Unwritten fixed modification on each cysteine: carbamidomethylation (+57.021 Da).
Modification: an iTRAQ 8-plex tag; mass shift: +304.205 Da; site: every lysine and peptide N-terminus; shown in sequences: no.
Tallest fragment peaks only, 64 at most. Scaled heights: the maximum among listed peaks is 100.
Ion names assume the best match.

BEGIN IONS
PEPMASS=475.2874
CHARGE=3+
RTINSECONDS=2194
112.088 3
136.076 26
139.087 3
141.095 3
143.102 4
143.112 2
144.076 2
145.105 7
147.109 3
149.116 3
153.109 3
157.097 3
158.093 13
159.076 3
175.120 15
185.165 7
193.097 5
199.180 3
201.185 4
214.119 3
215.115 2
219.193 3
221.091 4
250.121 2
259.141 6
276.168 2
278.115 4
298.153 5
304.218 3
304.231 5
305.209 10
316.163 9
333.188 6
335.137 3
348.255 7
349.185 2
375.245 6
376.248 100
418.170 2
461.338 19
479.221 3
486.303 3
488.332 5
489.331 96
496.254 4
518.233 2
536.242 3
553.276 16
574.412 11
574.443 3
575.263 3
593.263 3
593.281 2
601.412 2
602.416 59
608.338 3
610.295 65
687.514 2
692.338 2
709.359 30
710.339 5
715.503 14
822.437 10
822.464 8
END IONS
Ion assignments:
| m/z | ion |
|---|---|
| 175.120 | y1 +R |
| 276.168 | y2 +T |
| 333.188 | y3 +G |
| 496.254 | y4 +Y |
| 553.276 | y5 +G |
| 610.295 | y6 +G |
| 709.359 | y7 +V |
| 822.437 | y8 +L |
| 376.248 | b1 +A |
| 489.331 | b2 +L |
| 602.416 | b3 +I |
| 715.503 | b4 +L |
| 158.093 | y1-NH3 |
| 259.141 | y2-NH3 |
| 316.163 | y3-NH3 |
| 479.221 | y4-NH3 |
| 536.242 | y5-NH3 |
| 593.263 | y6-NH3 |
| 692.338 | y7-NH3 |
| 348.255 | a1 |
| 461.338 | a2 |
| 574.412 | a3 |
| 157.097 | internal-VG |
| 159.076 | internal-GT |
| 193.097 | internal-GY-CO |
| 214.119 | internal-VGG |
| 221.091 | internal-GY |
| 278.115 | internal-GGY |
| 335.137 | internal-GGYG |
| 112.088 | Imm-R-NH3 |
| 136.076 | Imm-Y |
Ranking:
- ALILVGGYGTR	0.99
Modifications: only the fixed ones; Formula: C58[13C]7H110N17[15N]O17; Precursor error: -6.9 ppm; Bonds covered: 10 of 10; Protein match: mannose-1-phosphate guanylyltransferase (GMPPB, A0ABI7ZRE7); Taxon: Felis catus; Observed mass: 1422.840 Da; Residues the ladder does not order: none

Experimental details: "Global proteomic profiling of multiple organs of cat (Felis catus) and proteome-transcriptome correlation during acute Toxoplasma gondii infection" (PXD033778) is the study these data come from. The origin of the sample is Felis catus. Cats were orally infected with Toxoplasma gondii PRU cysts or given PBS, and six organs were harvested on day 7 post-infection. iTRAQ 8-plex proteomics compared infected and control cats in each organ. Sample details: time: 7 days post-infection. The proteins had been digested by trypsin. What were the spectra measured on? TripleTOF 5600.